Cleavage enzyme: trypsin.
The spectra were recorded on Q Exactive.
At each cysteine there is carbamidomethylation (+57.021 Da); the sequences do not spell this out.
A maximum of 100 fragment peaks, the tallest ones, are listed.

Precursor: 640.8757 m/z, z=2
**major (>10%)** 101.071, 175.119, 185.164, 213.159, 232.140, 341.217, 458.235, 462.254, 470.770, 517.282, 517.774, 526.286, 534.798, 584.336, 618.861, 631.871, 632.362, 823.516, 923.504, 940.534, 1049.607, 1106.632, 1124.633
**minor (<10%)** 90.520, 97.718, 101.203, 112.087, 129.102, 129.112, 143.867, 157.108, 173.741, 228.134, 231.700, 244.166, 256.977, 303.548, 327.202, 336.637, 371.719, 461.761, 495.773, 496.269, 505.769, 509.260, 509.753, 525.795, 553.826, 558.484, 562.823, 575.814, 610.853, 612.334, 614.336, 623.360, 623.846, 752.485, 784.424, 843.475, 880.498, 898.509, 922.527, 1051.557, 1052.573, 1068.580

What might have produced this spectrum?
* LVQPTKRPEGR (confidence 0.99)

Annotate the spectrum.
y(2)	232.140
parent-NH3²⁺	632.362
b(9)	1049.607
Q immonium	101.071
y(8)-NH3	923.504
y(8)²⁺	470.770
y(9)²⁺	534.798
parent-H2O²⁺	631.871
a(2)	185.164
y(8)	940.534
y(4)	458.235
b(2)	213.159
y(9)-NH3²⁺	526.286
y(1)	175.119
b(3)	341.217
y(10)²⁺	584.336
b(7)	823.516
y(8)-NH3²⁺	462.254
b(10)	1106.632
y(1)-H2O	157.108
y(9)-NH3	1051.557
R-NH3 immonium	112.087
y(9)-H2O²⁺	525.795
int. VQ	228.134
y(6)²⁺	371.719
y(9)	1068.580
int. PTK	327.202
y(7)	843.475
y(5)	614.336
y(8)-H2O²⁺	461.761
y(10)-NH3²⁺	575.814
y(8)-H2O	922.527
R immonium	129.112
b(10)²⁺	553.826